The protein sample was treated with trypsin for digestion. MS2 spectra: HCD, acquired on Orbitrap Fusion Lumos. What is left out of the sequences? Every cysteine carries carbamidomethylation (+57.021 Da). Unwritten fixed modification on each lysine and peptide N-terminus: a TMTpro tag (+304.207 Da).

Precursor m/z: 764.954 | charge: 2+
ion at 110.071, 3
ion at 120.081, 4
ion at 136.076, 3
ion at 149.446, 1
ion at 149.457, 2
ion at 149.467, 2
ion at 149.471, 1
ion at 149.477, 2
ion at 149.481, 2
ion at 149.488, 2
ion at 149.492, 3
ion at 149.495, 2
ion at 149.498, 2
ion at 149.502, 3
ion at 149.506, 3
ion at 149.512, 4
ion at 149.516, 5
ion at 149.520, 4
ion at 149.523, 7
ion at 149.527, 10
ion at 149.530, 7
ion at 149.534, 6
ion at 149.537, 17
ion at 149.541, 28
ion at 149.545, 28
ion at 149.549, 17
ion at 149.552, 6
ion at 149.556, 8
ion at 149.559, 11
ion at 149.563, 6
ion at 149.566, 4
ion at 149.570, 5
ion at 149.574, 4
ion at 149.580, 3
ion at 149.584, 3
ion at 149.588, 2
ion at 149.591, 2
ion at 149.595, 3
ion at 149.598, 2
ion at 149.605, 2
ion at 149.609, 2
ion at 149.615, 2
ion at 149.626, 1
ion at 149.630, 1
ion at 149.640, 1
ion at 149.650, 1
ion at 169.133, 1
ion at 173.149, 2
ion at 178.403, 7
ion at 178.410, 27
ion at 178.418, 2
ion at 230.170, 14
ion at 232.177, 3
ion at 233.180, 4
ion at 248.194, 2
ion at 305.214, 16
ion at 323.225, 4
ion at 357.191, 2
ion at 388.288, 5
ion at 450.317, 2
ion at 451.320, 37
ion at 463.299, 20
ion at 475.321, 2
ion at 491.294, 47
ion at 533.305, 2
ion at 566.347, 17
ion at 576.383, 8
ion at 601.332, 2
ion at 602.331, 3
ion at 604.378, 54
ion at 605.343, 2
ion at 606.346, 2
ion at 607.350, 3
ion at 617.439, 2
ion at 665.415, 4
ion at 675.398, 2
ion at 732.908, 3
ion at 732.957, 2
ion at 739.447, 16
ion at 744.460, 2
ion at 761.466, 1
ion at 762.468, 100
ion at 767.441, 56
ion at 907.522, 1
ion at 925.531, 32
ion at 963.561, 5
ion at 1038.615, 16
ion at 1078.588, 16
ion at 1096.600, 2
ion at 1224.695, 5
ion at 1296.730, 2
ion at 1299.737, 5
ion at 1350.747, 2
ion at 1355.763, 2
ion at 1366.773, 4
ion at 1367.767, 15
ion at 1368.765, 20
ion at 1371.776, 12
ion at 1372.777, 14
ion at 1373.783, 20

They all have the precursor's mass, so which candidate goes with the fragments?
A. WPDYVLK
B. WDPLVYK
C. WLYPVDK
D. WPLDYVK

The answer is C.

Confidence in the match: 99%
Peak assignments:
ion	m/z
y1 +K	451.320
y2 +D	566.347
y3 +V	665.415
y4 +P	762.468
y5 +Y	925.531
y6 +L	1038.615
b1 +W	491.294
b2 +L	604.378
b3 +Y	767.441
b5 +PV	963.561
b6 +D	1078.588
y4-H2O	744.460
y5-H2O	907.522
a1	463.299
a2	576.383
a3	739.447
Y immonium	136.076
intact tag	305.214